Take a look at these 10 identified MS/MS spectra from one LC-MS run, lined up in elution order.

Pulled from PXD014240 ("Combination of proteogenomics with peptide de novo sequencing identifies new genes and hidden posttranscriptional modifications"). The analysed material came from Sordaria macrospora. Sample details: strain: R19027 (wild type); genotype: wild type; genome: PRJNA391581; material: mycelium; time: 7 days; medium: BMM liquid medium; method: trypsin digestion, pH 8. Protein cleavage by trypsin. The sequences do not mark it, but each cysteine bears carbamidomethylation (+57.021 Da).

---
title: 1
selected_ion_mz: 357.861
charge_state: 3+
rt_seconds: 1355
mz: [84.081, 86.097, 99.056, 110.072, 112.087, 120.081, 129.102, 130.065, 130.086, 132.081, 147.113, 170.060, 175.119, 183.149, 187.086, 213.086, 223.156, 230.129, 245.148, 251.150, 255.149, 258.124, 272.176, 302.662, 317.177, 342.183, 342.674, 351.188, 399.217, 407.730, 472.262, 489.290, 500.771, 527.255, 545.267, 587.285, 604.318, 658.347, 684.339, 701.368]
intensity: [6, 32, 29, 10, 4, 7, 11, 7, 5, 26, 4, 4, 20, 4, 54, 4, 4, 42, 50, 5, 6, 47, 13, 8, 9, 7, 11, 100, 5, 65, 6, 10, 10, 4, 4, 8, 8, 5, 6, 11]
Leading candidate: AWLPDTGRR - 99%
Mods: none
Protein match: alpha-glucosidase (SMACR_08406, A0A8S8ZKS2)
Position in protein: 999-1007
Matched peaks: [(175.12, "y1"), (489.29, "y4"), (245.15, "y4++"), (604.32, "y5"), (302.66, "y5++"), (701.37, "y6"), (351.19, "y6++"), (407.73, "y7++"), (500.77, "y8++"), (258.12, "b2"), (684.34, "b6"), (472.26, "y4-NH3"), (587.29, "y5-NH3"), (342.18, "y6-H2O++"), (342.67, "y6-NH3++"), (399.22, "y7-NH3++"), (230.13, "a2"), (213.09, "internal PD"), (527.26, "internal PDTGR"), (86.10, "Imm-L/I"), (112.09, "Imm-R-NH3")]

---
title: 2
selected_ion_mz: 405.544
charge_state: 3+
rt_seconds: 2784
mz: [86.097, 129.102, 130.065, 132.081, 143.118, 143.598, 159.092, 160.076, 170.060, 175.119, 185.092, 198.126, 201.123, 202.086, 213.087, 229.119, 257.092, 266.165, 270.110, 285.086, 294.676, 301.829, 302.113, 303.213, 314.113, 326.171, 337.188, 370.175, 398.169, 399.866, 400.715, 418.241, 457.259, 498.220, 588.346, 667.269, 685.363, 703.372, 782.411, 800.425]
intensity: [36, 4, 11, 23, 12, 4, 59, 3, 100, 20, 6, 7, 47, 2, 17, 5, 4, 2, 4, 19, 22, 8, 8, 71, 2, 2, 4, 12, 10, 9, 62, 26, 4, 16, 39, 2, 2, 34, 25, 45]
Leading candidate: GM[Oxidation]PIPGIDDKR - 98%
Mods: oxidation on M2
Protein match: BOD1/SHG1 domain-containing protein (SMACR_07035, A0A8S8ZVW2)
Position in protein: 699-709
Matched peaks: [(175.12, "y1"), (303.21, "y2"), (418.24, "y3"), (703.37, "y6"), (800.43, "y7"), (400.72, "y7++"), (457.26, "y8++"), (302.11, "b3"), (143.60, "y2-NH3++"), (685.36, "y6-H2O"), (782.41, "y7-H2O"), (399.87, "precursor-NH3+++"), (201.12, "internal ID-CO"), (229.12, "internal ID"), (498.22, "internal PGIDD"), (86.10, "Imm-L/I")]

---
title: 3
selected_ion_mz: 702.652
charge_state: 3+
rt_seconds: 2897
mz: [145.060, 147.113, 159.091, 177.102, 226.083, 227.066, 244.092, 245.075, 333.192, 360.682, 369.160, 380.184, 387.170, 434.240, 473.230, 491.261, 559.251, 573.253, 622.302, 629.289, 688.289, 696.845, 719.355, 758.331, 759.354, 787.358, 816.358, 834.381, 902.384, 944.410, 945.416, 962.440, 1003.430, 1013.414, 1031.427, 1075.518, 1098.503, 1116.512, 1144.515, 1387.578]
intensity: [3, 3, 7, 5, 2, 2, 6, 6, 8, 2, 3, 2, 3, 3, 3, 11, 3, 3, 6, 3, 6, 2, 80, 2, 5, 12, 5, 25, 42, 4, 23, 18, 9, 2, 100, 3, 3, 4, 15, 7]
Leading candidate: SGEEREVDEIQDPMGTWK - 99%
Mods: none
Protein match: 5-oxoprolinase (SMACR_03136, A0A8S8ZXX1)
Position in protein: 1333-1350
Matched peaks: [(147.11, "y1"), (333.19, "y2"), (434.24, "y3"), (491.26, "y4"), (622.30, "y5"), (719.36, "y6"), (834.38, "y7"), (962.44, "y8"), (1075.52, "y9"), (145.06, "b2"), (559.25, "b5"), (688.29, "b6"), (787.36, "b7"), (902.38, "b8"), (1031.43, "b9"), (1144.52, "b10"), (945.42, "y8-NH3"), (1013.41, "b9-H2O"), (1003.43, "a9"), (1116.51, "a10"), (227.07, "internal DE-H2O"), (244.09, "internal QD"), (245.08, "internal DE"), (387.17, "internal PMGT"), (573.25, "internal PMGTW"), (159.09, "Imm-W")]

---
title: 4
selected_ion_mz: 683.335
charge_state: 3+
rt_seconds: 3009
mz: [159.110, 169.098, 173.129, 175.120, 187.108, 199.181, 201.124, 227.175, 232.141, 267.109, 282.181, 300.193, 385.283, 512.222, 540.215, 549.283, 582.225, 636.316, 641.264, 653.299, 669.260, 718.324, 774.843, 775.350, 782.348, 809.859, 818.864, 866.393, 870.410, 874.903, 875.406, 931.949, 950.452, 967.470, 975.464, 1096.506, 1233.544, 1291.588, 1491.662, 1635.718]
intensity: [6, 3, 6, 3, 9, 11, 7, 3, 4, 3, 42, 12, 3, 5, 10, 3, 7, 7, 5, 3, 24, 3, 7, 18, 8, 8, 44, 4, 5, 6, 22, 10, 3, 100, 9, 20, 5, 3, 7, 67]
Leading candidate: VSLISGGGSGHEPSFSSMVGR - 99%
Mods: none
Protein match: Dihydroxyacetone kinase (SMACR_02626, A0A8S9A4M4)
Position in protein: 59-79
Matched peaks: [(175.12, "y1"), (232.14, "y2"), (549.28, "y5"), (636.32, "y6"), (870.41, "y8"), (967.47, "y9"), (1096.51, "y10"), (1491.66, "y15"), (774.84, "y16++"), (1635.72, "y17"), (874.90, "y18++"), (187.11, "b2"), (300.19, "b3"), (950.45, "y9-NH3"), (809.86, "y17-NH3++"), (866.39, "y18-NH3++"), (169.10, "b2-H2O"), (282.18, "b3-H2O"), (159.11, "a2"), (173.13, "internal SL-CO"), (199.18, "internal LI-CO"), (201.12, "internal SL"), (227.18, "internal LI"), (267.11, "internal HE")]

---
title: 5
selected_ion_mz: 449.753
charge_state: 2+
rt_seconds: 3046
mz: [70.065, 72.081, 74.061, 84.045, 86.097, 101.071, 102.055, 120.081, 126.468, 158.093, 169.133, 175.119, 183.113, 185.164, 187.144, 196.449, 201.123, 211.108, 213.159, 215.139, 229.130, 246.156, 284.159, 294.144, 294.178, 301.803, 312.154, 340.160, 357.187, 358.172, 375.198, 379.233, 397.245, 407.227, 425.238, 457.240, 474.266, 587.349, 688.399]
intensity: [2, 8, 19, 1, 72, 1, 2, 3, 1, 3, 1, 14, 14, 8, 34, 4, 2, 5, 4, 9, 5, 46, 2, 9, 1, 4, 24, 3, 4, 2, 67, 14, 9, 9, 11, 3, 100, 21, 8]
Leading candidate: [Gln->pyro-Glu]-QVTLVEAR - 99%
Mods: cyclisation to pyroglutamate on the N-terminus
Protein match: Rieske domain-containing protein (SMACR_07575, A0A8S8ZZE5)
Position in protein: 156-163
Matched peaks: [(175.12, "y1"), (246.16, "y2"), (375.20, "y3"), (474.27, "y4"), (587.35, "y5"), (294.18, "y5++"), (688.40, "y6"), (211.11, "b2"), (312.15, "b3"), (425.24, "b4"), (158.09, "y1-NH3"), (229.13, "y2-NH3"), (357.19, "y3-H2O"), (358.17, "y3-NH3"), (457.24, "y4-NH3"), (294.14, "b3-H2O"), (407.23, "b4-H2O"), (84.05, "a1"), (183.11, "a2"), (284.16, "a3"), (397.25, "a4"), (185.16, "internal LV-CO"), (187.14, "internal TL-CO"), (201.12, "internal VT"), (213.16, "internal LV"), (215.14, "internal TL"), (72.08, "Imm-V"), (74.06, "Imm-T"), (86.10, "Imm-L/I"), (101.07, "Imm-Q"), (102.06, "Imm-E")]

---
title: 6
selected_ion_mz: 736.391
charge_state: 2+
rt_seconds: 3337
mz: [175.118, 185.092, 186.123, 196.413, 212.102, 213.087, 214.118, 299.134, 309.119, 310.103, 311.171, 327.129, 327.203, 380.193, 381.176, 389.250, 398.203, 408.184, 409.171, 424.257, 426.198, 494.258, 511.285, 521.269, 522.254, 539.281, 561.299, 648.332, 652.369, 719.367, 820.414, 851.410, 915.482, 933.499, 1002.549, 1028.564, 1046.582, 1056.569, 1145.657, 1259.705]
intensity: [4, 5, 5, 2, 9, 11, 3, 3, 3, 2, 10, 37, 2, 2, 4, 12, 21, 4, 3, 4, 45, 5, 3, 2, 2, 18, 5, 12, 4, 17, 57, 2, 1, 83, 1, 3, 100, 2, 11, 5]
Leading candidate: DPNVIITASGDTLR - 99%
Mods: none
Protein match: Serine-threonine kinase receptor-associated protein (SMACR_01566, A0A8S8ZWS6)
Position in protein: 179-192
Matched peaks: [(175.12, "y1"), (389.25, "y3"), (561.30, "y5"), (648.33, "y6"), (719.37, "y7"), (820.41, "y8"), (933.50, "y9"), (1046.58, "y10"), (1145.66, "y11"), (1259.71, "y12"), (213.09, "b2"), (327.13, "b3"), (426.20, "b4"), (539.28, "b5"), (652.37, "b6"), (915.48, "y9-H2O"), (1028.56, "y10-H2O"), (309.12, "b3-H2O"), (310.10, "b3-NH3"), (408.18, "b4-H2O"), (409.17, "b4-NH3"), (521.27, "b5-H2O"), (522.25, "b5-NH3"), (185.09, "a2"), (299.13, "a3"), (398.20, "a4"), (511.29, "a5"), (186.12, "internal NV-CO"), (212.10, "internal PN"), (214.12, "internal NV"), (311.17, "internal PNV"), (327.20, "internal NVI"), (424.26, "internal PNVI")]

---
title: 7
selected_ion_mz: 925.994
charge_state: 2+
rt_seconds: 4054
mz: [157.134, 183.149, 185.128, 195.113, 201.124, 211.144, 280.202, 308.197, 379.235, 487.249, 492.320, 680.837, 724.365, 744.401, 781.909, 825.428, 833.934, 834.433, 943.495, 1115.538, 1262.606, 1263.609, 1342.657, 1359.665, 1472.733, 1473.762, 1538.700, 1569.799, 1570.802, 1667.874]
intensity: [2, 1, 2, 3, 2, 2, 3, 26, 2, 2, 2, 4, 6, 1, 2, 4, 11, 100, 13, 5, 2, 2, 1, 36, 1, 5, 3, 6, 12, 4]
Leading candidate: ALPPLPFGDAQTRPQGVS - 99%
Mods: none
Protein match: 1-phosphatidylinositol-4-phosphate 5-kinase (SMACR_08733, A0A8S9A0U1)
Position in protein: 1028-1045
Matched peaks: [(487.25, "y5"), (744.40, "y7"), (943.50, "y9"), (1115.54, "y11"), (1262.61, "y12"), (1359.67, "y13"), (1472.73, "y14"), (1569.80, "y15"), (833.93, "y16++"), (185.13, "b2"), (379.24, "b4"), (492.32, "b5"), (1342.66, "y13-NH3"), (825.43, "y16-NH3++"), (157.13, "a2"), (308.20, "internal LPP"), (1263.61, "y12 iso1")]

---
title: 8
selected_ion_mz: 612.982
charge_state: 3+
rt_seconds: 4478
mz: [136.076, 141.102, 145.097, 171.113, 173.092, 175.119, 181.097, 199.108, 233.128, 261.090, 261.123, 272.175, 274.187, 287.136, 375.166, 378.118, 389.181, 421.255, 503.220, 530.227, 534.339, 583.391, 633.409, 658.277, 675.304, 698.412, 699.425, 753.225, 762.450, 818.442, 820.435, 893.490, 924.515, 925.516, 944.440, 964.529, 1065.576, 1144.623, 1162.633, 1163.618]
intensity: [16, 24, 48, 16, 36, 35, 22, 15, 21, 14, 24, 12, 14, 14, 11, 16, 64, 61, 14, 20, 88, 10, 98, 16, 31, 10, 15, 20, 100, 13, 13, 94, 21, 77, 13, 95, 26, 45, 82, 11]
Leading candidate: TANPYQPTAMEVIFVR - 99%
Mods: none
Protein match: Ankyrin repeat protein (SMACR_01231, A0A8S8ZIC5)
Position in protein: 35-50
Matched peaks: [(175.12, "y1"), (274.19, "y2"), (421.26, "y3"), (534.34, "y4"), (633.41, "y5"), (762.45, "y6"), (893.49, "y7"), (964.53, "y8"), (1065.58, "y9"), (1162.63, "y10"), (173.09, "b2"), (287.14, "b3"), (675.30, "b6"), (944.44, "b9"), (1144.62, "y10-H2O"), (530.23, "b5-NH3"), (658.28, "b6-NH3"), (145.10, "a2"), (171.11, "internal PT-CO"), (181.10, "internal PT-H2O"), (199.11, "internal PT"), (233.13, "internal PY-CO"), (261.09, "internal ME"), (261.12, "internal PY"), (375.17, "internal NPY"), (389.18, "internal PYQ"), (136.08, "Imm-Y")]

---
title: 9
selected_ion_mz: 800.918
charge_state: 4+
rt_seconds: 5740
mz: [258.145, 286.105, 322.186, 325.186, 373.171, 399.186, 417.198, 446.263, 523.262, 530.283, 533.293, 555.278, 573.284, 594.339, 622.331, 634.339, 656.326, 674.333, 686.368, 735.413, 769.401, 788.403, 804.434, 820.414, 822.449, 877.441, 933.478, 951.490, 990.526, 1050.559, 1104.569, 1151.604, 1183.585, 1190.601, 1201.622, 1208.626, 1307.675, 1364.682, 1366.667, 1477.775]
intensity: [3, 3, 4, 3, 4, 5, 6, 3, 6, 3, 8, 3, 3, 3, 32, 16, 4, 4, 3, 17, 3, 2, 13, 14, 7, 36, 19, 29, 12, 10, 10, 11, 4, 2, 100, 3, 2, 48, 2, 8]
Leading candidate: AHLSNVLSEVTGVDTSLIYPNLGWTSGLEK - 99%
Mods: none
Protein match: arginine--tRNA ligase (SMACR_08028, A0A8S8ZRE2)
Position in protein: 129-158
Matched peaks: [(446.26, "y4"), (533.29, "y5"), (634.34, "y6"), (820.41, "y7"), (877.44, "y8"), (990.53, "y9"), (1104.57, "y10"), (1201.62, "y11"), (1364.68, "y12"), (1477.78, "y13"), (322.19, "b3"), (523.26, "b5"), (622.33, "b6"), (735.41, "b7"), (822.45, "b8"), (951.49, "b9"), (1050.56, "b10"), (1151.60, "b11"), (1208.63, "b12"), (258.15, "y2-H2O"), (674.33, "y12-NH3++"), (804.43, "b8-H2O"), (933.48, "b9-H2O"), (594.34, "a6"), (325.19, "internal PNL"), (373.17, "internal TGVD"), (417.20, "internal SEVT")]

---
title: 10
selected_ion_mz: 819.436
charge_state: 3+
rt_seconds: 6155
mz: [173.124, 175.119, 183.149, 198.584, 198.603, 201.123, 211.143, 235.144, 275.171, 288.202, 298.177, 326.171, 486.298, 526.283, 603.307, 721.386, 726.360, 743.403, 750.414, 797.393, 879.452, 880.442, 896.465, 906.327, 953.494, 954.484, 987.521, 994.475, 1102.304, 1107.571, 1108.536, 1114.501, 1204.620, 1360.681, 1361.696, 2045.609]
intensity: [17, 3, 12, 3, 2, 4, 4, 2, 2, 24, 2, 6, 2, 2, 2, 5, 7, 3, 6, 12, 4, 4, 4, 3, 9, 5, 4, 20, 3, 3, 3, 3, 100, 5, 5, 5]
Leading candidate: TVPLSVEAEAVGVPLDEYIADLR - 90%
Mods: none
Protein match: Uncharacterized protein (SMACR_04869, A0A8S9A0G9)
Position in protein: 295-317
Matched peaks: [(175.12, "y1"), (288.20, "y2"), (750.41, "y6"), (879.45, "y7"), (994.48, "y8"), (1107.57, "y9"), (1204.62, "y10"), (201.12, "b2"), (298.18, "b3"), (721.39, "y13-H2O++"), (183.15, "internal PL-CO"), (211.14, "internal PL"), (326.17, "internal PLD"), (526.28, "internal PLSVE")]